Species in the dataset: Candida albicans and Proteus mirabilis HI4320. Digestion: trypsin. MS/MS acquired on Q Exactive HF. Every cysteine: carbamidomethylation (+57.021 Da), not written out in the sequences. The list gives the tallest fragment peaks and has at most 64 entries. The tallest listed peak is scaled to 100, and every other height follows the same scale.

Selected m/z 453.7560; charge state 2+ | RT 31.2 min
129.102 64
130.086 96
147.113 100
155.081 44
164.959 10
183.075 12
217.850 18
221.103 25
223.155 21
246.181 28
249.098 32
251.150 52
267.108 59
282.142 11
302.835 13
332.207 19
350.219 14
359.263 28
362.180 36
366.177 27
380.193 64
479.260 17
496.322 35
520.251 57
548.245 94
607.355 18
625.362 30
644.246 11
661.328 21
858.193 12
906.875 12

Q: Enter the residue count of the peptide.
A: 8 amino acid residues.

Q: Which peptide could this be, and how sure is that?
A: {"[-17.0265]-QAVEHLVK": "very strong"}

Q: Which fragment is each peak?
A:
129.102 → y1-18
130.086 → y1-17
147.113 → y1
155.081 → a2
183.075 → b2
223.155 → int. HL-28
246.181 → y2
249.098 → int. EH-18
251.150 → int. HL
267.108 → int. EH
282.142 → b3
350.219 → int. HLV
359.263 → y3
362.180 → int. EHL-18
366.177 → int. VEH
380.193 → int. EHL
479.260 → int. VEHL
496.322 → y4
520.251 → a5
548.245 → b5
607.355 → y5-18
625.362 → y5
661.328 → b6

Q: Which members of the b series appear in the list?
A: b2, b3, b5 and b6.

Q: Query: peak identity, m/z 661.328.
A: m/z 661.328: b6, the first 6 residues (QAVEHL), charge 1+.